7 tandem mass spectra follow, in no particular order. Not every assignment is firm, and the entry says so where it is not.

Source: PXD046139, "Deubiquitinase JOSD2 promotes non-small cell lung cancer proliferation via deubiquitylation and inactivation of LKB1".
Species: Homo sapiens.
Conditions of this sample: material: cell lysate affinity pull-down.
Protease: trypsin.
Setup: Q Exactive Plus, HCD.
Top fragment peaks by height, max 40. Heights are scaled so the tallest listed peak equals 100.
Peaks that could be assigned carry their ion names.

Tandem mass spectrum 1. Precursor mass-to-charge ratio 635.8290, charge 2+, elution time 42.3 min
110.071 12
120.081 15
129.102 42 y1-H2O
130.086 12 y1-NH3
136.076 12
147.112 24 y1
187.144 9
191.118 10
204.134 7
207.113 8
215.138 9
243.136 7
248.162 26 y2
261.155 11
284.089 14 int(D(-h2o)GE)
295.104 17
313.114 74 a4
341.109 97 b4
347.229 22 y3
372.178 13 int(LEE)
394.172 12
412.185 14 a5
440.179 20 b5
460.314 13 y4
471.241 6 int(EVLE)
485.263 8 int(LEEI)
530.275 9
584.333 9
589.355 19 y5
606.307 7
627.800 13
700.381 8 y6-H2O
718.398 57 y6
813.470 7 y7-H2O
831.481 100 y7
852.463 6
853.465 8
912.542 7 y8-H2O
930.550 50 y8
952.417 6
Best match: GD(-h2o)GEVLEEIVTK
Confidence: low
Other candidates: GDGE(-h2o)VLEEIVTK - very low
These differ only in where the modification sits.
Neutral mass: 1269.643 Da

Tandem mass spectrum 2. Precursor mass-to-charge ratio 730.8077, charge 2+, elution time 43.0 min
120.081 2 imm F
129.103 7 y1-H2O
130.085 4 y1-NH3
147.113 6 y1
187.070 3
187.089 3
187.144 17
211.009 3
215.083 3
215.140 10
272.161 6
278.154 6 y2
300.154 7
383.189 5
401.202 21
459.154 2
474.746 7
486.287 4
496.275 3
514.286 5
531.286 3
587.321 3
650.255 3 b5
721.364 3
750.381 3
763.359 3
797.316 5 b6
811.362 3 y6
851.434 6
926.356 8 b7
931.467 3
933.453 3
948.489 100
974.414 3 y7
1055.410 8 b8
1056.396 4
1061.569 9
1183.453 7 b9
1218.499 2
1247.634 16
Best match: M(ox)LD(-h2o)EYFEEQMK
Confidence: low
Other candidates: M(ox)LDE(-h2o)YFEEQMK - very low
These differ only in where the modification sits.
Neutral mass: 1459.601 Da

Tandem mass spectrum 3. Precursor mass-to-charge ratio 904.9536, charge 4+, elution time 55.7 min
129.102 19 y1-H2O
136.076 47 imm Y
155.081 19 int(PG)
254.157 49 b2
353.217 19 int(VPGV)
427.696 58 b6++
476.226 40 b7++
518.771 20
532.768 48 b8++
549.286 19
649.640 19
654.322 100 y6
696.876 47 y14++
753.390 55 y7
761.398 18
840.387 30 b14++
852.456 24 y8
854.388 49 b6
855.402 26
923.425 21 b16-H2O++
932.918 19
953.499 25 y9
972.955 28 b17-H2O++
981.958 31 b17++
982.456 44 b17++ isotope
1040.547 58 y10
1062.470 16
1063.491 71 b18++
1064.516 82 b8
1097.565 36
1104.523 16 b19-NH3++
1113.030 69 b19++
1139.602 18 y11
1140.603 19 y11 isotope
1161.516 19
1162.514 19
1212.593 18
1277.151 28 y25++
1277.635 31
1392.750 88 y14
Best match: RPH(cam)DYQPLPGMSENPSVYVPGVVSTVVPDSAHK
Confidence: very low
Other candidates: RPHD(cam)YQPLPGMSENPSVYVPGVVSTVVPDSAHK - very low
These differ only in where the modification sits.
Neutral mass: 3615.785 Da

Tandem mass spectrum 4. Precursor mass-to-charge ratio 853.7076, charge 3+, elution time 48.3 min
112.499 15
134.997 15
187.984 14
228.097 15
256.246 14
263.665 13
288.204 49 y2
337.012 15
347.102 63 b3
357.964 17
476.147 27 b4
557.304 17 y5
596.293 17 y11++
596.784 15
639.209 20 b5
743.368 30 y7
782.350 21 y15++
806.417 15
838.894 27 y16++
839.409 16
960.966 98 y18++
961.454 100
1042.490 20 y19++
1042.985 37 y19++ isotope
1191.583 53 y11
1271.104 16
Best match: (carb)-DGMEYPFIGEGEPHVDGEPGDLR
Confidence: very low
Neutral mass: 2558.101 Da

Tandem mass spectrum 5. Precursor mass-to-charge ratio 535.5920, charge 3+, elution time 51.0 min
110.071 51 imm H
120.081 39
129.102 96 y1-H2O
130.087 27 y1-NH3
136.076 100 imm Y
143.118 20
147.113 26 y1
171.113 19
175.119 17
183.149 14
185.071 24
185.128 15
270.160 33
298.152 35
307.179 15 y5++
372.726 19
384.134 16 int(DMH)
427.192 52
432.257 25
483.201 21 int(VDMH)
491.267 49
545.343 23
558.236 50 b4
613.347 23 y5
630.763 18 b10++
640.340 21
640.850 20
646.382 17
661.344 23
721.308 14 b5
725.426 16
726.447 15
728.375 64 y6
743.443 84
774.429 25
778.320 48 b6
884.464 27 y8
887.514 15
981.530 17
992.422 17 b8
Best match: WLE(-h2o)M(ox)YGVDMHVVK
Confidence: moderate
Other candidates: W(ox)LE(-h2o)MYGVDMHVVK - very low
These differ only in where the modification sits.
Neutral mass: 1603.754 Da

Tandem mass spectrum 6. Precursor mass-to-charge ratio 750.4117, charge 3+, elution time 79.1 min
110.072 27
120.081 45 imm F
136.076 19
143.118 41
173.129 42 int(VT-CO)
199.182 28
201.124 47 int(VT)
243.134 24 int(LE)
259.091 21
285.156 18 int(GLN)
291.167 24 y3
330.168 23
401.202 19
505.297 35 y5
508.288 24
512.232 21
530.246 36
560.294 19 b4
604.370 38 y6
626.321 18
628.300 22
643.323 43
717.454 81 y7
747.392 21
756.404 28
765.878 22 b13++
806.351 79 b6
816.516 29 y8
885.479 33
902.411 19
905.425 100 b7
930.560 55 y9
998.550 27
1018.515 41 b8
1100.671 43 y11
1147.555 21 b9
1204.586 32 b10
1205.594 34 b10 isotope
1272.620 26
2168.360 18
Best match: RFQQMDVLEGLNVLVTISGK selected as M+2
Confidence: very high
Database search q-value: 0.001 | Neutral mass: 2248.213 Da (M+2 peak)

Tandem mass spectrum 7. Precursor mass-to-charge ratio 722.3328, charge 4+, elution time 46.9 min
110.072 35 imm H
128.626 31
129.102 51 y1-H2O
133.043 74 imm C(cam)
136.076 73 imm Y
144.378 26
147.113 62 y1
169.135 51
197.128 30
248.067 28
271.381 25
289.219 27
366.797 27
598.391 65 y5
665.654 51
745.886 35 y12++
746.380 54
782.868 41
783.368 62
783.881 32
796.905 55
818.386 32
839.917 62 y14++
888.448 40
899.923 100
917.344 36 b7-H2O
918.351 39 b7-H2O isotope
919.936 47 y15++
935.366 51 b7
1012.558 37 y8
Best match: EKWDC(cam)ESIC(cam)STYSN(deam)LYNHPQLIK
Confidence: moderate
Neutral mass: 2885.302 Da